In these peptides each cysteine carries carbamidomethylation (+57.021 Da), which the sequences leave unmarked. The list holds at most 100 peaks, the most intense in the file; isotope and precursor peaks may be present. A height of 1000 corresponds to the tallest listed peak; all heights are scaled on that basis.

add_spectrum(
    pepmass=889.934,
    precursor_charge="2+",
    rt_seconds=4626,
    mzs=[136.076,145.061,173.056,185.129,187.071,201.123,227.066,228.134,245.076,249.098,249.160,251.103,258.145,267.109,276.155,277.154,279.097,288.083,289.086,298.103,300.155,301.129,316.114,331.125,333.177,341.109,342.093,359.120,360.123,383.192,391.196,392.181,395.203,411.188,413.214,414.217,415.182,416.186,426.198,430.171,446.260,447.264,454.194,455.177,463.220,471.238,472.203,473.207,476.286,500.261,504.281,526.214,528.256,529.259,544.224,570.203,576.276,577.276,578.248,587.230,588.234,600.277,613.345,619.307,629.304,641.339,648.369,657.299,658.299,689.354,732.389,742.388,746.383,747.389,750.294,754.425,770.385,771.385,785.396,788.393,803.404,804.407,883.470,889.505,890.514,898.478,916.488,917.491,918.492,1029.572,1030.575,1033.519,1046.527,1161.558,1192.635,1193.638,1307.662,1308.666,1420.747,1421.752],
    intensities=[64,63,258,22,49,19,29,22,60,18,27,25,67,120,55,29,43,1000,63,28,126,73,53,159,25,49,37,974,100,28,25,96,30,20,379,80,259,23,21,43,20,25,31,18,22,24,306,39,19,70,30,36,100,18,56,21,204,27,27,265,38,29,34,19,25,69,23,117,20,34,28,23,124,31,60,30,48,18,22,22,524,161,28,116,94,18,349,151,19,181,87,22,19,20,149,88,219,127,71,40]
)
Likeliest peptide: [+43.0058]-EDALDYLIGGLYHEK
Reliability: very strong
Molecular formula: C80H119N19O27
Explained intensity: 83%
Backbone bonds with an ion: 13 of 14
Precursor neutral mass: 1777.853 Da
Matched peaks: 136.076 imm Y, 145.061 a(1), 173.056 b(1), 185.129 int. AL, 187.071 int. DA, 228.134 int. IGG, 249.098 int. HE-H2O, 249.160 int. YL-CO, 251.103 int. DY-CO, 258.145 y(2)-H2O, 267.109 int. HE, 276.155 y(2), 277.154 int. YL, 279.097 int. DY, 288.083 b(2), 289.086 b(2) isotope, 300.155 int. DAL, 301.129 int. YH, 331.125 a(3), 341.109 b(3)-H2O, 359.120 b(3), 360.123 b(3) isotope, 391.196 int. GGLY, 392.181 int. LDY, 395.203 y(3)-H2O, 413.214 y(3), 414.217 int. LYH, 415.182 int. DALD, 416.186 int. DALD isotope, 430.171 int. YHE, 454.194 b(4)-H2O, 463.220 int. ALDY, 471.238 int. GLYH, 472.203 b(4), 473.207 b(4) isotope, 576.276 y(4), 577.276 y(4) isotope, 587.230 b(5), 588.234 b(5) isotope, 689.354 y(5), 746.383 y(6), 747.389 y(6) isotope, 750.294 b(6), 785.396 y(7)-H2O, 803.404 y(7), 804.407 y(7) isotope, 898.478 y(8)-H2O, 916.488 y(8), 917.491 y(8) isotope, 918.492 y(8) 2nd isotope, 1029.572 y(9), 1030.575 y(9) isotope, 1192.635 y(10), 1193.638 y(10) isotope, 1307.662 y(11), 1308.666 y(11) isotope, 1420.747 y(12), 1421.752 y(12) isotope

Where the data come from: Taxonomy: Homo sapiens. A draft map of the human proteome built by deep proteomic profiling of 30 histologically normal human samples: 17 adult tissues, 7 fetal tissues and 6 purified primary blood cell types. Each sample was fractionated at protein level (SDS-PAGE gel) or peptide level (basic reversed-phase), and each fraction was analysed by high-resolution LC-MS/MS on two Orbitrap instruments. Cleavage enzyme: trypsin. Peptide fragmentation: HCD.